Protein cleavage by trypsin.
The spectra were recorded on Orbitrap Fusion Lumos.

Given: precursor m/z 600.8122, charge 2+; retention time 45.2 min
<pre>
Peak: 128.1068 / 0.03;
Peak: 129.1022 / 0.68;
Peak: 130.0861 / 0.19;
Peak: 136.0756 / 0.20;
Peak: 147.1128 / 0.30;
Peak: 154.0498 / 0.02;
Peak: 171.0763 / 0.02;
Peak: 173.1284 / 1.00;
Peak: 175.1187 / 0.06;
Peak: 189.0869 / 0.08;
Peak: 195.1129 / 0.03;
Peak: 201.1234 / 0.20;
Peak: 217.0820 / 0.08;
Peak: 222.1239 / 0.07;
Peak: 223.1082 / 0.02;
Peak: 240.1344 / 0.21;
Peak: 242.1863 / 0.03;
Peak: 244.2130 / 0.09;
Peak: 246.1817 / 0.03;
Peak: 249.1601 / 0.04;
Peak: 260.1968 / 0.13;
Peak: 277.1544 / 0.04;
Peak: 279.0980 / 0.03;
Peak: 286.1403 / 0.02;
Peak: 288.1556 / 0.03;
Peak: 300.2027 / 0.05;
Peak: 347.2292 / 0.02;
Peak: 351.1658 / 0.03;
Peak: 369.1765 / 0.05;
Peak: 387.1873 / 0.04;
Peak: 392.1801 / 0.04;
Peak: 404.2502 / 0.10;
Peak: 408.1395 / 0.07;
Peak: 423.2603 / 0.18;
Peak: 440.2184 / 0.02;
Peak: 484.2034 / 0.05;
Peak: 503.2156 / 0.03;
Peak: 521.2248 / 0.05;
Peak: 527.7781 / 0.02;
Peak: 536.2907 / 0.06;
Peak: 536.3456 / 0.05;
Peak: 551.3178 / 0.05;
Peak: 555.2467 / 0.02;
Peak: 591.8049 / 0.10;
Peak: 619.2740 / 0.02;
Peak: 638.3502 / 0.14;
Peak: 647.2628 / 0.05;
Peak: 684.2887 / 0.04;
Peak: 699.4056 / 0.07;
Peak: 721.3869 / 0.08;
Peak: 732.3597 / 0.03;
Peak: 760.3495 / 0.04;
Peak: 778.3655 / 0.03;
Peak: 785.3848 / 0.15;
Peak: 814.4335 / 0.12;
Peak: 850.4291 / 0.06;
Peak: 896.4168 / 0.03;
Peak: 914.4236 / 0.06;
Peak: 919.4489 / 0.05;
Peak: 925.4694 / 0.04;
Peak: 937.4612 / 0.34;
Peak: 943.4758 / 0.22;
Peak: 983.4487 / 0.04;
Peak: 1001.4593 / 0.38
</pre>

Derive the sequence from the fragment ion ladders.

The neutral mass is 1199.610 Da for the 2+ precursor at m/z 600.8122.

Series: y; read from: C-terminus; start: water plus a proton (19.018):
y1 147.1128: +128.0950 = K
y2 260.1968: +113.0840 = L/I
y3 423.2603: +163.0635 = Y
y4 536.3456: +113.0853 = L/I
y5 699.4056: +163.0600 = Y
y6 814.4335: +115.0279 = D
y7 943.4758: +129.0423 = E
Step from the last y ion to MH+: 257.14 = a gap (could be E + K, or R + T, in either order)

Reading from the N-terminal end, the b series starts at a proton (1.007):
b 387.1873: +386.1800 = a gap, left open
b 778.3655: +391.1782 = a gap, left open
Interval from the last b ion to the full peptide (MH+ less H2O): 404.24 = a gap, left open

So far the sequence reads [257.14]EDYLYLK, with masses in place of the unread parts. L stands for leucine or isoleucine, which have the same mass.

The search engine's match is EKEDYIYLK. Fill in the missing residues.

257.14 Da is EK, whose residues add up to 257.138.
Peptide mass: 1199.607 Da (calculated).

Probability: 99%
Peak annotations:
129.1022 y1-H2O
130.0861 y1-NH3
136.0756 imm(Y)
147.1128 y1
240.1344 b2-H2O
242.1863 y2-H2O
260.1968 y2
369.1765 b3-H2O
387.1873 b3
392.1801 int. DYI
408.1395 int. EDY
423.2603 y3
440.2184 int. YIY
484.2034 b4-H2O
521.2248 int. EDYI
527.7781 y8-NH3 2+
536.2907 y8 2+
536.3456 y4
555.2467 int. DYIY
591.8049 p-H2O 2+
647.2628 b5-H2O
699.4056 y5
760.3495 b6-H2O
778.3655 b6
814.4335 y6
925.4694 y7-H2O
943.4758 y7
Further peaks fit a co-eluting peptide: SISEM(+15.99)SFGTVK, 2+, precursor 601.29. Ions: b2 201.1234, y2 246.1817, b3 288.1556, y3 347.2292, y4 404.2502, y5 551.3178, y6 638.3502, y7 785.3848, y8 914.4236, y9 1001.4593